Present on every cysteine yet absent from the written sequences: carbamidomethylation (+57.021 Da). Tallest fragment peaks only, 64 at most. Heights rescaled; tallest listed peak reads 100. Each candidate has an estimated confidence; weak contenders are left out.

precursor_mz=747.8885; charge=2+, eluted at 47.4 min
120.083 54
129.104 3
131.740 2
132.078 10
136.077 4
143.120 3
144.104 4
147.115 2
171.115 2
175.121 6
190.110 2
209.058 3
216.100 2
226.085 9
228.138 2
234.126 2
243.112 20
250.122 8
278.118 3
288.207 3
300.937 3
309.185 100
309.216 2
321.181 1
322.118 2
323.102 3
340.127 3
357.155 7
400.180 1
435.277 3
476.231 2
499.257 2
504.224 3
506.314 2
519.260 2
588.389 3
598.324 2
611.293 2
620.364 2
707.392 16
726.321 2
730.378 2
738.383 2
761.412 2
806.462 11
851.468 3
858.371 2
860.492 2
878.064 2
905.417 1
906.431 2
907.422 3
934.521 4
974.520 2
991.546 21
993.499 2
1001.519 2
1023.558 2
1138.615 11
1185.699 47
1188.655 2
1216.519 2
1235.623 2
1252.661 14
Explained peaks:
immonium F	120.083
y9	991.546
b2	243.112
y6	707.392
y11	1252.661
y7	806.462
y10	1138.615
b2-NH3	226.085
b3	357.155
y1	175.121
y8	934.521
b3-NH3	340.127
b4	504.224
y2	288.207
y3	435.277
y5	620.364
y11-NH3	1235.623
y4	506.314
internal-QV	228.138
a4	476.231
y9-NH3	974.520
Potential peptides:
  NQNFGQVSNAFIR, 99%
Calculated monoisotopic mass: 1493.7375 Da
Intensity explained: 44%
From protein: TerD family protein (RAK27_13140, A0AAW9K838)
Residues: 119-131

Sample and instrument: Recorded for this sample: material: bacterial cells; medium: meat simulation medium; time: exponential growth phase. Digestion enzyme: trypsin. Acquired on Q Exactive HF-X with HCD.